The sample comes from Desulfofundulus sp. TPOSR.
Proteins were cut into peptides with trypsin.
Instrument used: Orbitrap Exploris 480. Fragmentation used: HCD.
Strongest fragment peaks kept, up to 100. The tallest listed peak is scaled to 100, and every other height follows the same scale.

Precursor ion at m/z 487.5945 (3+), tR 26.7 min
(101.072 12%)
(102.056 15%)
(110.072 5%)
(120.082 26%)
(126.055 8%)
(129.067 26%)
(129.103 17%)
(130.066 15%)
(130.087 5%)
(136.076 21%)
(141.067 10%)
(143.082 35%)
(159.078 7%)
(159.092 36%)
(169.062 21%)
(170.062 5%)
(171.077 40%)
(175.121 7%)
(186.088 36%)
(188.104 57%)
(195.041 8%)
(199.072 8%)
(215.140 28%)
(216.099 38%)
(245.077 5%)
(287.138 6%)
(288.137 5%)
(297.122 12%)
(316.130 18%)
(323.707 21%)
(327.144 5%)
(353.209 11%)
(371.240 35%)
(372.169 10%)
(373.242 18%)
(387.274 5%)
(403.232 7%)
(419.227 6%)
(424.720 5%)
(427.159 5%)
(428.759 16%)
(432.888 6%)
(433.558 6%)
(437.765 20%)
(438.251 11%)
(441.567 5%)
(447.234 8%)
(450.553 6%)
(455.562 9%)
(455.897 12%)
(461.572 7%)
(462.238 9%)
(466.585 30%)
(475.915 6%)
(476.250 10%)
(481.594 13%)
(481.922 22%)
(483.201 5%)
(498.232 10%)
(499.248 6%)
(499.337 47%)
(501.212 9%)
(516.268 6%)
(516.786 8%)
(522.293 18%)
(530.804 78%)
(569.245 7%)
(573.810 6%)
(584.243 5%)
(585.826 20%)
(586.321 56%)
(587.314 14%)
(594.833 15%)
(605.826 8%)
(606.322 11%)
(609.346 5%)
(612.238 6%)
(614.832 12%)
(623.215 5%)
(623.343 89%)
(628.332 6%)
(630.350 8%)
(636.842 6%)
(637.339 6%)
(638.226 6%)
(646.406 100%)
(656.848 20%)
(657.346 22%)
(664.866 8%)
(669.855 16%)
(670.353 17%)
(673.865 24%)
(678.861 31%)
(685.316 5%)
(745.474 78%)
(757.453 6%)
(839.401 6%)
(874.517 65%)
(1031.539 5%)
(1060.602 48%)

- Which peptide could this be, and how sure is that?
  - NTGQWEVFKRPV | 0.99

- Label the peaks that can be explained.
  101.072: immonium Q, 102.056: immonium E, 120.082: immonium F, 141.067: internal TG-H2O, 159.078: internal TG, 159.092: immonium W, 186.088: internal GQ, 188.104: a2, 199.072: b2-NH3, 215.140: y2, 216.099: b2, 287.138: internal TGQ, 288.137: internal WE-CO, 316.130: internal WE, 323.707: y5 2+, 371.240: y3, 372.169: internal GQW, 373.242: y6 2+, 428.759: y7-H2O 2+, 437.765: y7 2+, 481.594: prec-H2O 3+, 481.922: prec-NH3 3+, 499.337: y4, 501.212: internal GQWE, 522.293: y8-NH3 2+, 530.804: y8 2+, 569.245: b5-H2O, 585.826: y9-H2O 2+, 586.321: y9-NH3 2+, 594.833: y9 2+, 614.832: y10-NH3 2+, 623.343: y10 2+, 646.406: y5, 664.866: y11-H2O 2+, 673.865: y11 2+, 745.474: y6, 874.517: y7, 1060.602: y8